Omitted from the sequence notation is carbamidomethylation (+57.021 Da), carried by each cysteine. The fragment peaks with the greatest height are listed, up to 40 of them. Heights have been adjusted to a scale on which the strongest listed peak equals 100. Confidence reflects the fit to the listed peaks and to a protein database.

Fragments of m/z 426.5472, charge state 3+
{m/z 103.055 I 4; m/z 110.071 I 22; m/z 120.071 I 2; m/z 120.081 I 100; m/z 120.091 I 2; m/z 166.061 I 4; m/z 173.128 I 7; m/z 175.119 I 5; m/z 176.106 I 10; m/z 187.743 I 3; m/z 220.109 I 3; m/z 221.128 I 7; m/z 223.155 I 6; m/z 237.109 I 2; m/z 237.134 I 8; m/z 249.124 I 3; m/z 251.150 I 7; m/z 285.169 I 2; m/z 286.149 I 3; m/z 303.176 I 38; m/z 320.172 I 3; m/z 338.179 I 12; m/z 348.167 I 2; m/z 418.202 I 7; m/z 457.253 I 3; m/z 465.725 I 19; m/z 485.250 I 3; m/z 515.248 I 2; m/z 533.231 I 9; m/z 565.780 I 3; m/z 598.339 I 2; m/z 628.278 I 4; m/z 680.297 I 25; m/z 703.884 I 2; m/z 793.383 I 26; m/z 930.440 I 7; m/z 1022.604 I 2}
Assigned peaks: y1 +R at 175.12; y2 +Q at 303.18; y3 +D at 418.20; y4 +D at 533.23; y5 +F at 680.30; y6 +L at 793.38; y7 +H at 930.44; y7(2+) at 465.73; y9(2+) +TV at 565.78; b2 +FT at 249.12; b4 +VH at 485.25; b5 +L at 598.34; y2-H2O at 285.17; y2-NH3 at 286.15; a2 at 221.13; a4 at 457.25; internal HL-CO at 223.16; internal VH at 237.13; internal HL at 251.15; internal TVH-H2O at 320.17; internal TVH at 338.18; immonium H at 110.07; immonium F at 120.08
Potential peptides: {"FTVHLFDDQR": "almost certain, 99%"}
Modified residues: none
Molecular formula: C58H84N16O17
Mass error: -0.2 ppm
Share of listed intensity explained: 87%
Backbone bonds with an ion: 9 of 9
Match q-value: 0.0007
Order not fixed by the main ion series: none

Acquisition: Protein digestion was performed with trypsin. Fragmentation was carried out by HCD, with Q Exactive HF as the instrument.